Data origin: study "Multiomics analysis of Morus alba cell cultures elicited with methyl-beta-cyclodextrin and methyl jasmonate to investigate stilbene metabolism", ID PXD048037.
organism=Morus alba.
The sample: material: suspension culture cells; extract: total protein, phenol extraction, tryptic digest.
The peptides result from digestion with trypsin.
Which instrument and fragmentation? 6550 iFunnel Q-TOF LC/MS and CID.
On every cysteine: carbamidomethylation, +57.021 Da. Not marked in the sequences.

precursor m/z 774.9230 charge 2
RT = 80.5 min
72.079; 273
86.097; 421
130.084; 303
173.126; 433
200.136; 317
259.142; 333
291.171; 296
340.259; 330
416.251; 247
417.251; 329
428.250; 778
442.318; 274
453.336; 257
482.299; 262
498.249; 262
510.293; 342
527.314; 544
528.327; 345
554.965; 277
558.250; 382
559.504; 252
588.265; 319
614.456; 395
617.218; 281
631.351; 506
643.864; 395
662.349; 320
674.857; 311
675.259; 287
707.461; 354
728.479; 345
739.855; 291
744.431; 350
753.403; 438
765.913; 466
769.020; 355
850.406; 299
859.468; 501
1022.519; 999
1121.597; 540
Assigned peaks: 631.351 is y6 | 744.431 is y7 +L | 859.468 is y8 +D | 1022.519 is y9 +Y | 1121.597 is y10 +V | 674.857 is y12++ +LN | 428.250 is b4 | 527.314 is b5 +V | 510.293 is b5-NH3 | 173.126 is a2 | 765.913 is prec-H2O++ | 72.079 is imm. V | 86.097 is imm. L/I
Possible sequences:
- VTLNVYDLSQGLAR: 0.90
PTMs: none | Molecular formula: C68H113N19O22 | Monoisotopic mass: 1547.8308 Da | Mass error: +0.4 ppm | Cleavages seen: 6 of 13 | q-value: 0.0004 | Measured neutral mass: 1547.831 Da